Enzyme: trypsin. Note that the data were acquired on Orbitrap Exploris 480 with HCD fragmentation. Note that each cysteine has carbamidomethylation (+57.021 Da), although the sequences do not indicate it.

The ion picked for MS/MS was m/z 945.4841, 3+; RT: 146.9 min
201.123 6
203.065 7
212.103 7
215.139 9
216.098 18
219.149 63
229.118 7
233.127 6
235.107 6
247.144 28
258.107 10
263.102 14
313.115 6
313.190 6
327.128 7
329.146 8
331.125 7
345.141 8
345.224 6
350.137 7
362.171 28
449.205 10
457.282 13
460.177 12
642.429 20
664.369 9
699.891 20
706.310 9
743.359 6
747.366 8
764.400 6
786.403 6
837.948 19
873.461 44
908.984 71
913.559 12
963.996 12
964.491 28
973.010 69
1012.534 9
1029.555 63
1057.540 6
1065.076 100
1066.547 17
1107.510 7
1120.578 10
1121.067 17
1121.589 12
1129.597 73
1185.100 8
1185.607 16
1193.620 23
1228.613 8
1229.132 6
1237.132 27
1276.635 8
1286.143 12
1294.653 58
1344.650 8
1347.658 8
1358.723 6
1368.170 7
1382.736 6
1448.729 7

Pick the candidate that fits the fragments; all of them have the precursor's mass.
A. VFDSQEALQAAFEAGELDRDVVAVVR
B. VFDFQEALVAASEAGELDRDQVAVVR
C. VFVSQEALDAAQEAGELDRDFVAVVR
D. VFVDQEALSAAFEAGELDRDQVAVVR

Selected: A, VFDSQEALQAAFEAGELDRDVVAVVR.

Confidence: 0.99
Fragment matches: LD-CO internal at 201.12 | DS internal at 203.07 | SQ internal at 216.10 | a2 at 219.15 | LD internal at 229.12 | FD-CO internal at 235.11 | b2 at 247.14 | QE internal at 258.11 | FD internal at 263.10 | DSQ-H2O internal at 313.12 | SQE-H2O internal at 327.13 | QEA internal at 329.15 | DSQ internal at 331.13 | SQE internal at 345.14 | FDS internal at 350.14 | b3 at 362.17 | b4 at 449.21 | y8++ at 457.28 | y6 at 642.43 | y12++ at 664.37 | y13++ at 699.89 | b6 at 706.31 | y14++ at 764.40 | y15++ at 837.95 | y16++ at 873.46 | y17++ at 908.98 | y8 at 913.56 | y18-H2O++ at 964.00 | y18-NH3++ at 964.49 | y18++ at 973.01 | y19++ at 1029.56 | y20++ at 1065.08 | y21-H2O++ at 1120.58 | y21-NH3++ at 1121.07 | y21++ at 1129.60 | y22-NH3++ at 1185.10 | y22-NH3++ 13C at 1185.61 | y22++ at 1193.62 | y23-NH3++ at 1228.61 | y23++ at 1237.13 | y24-NH3++ at 1286.14 | y24++ at 1294.65 | y25++ at 1368.17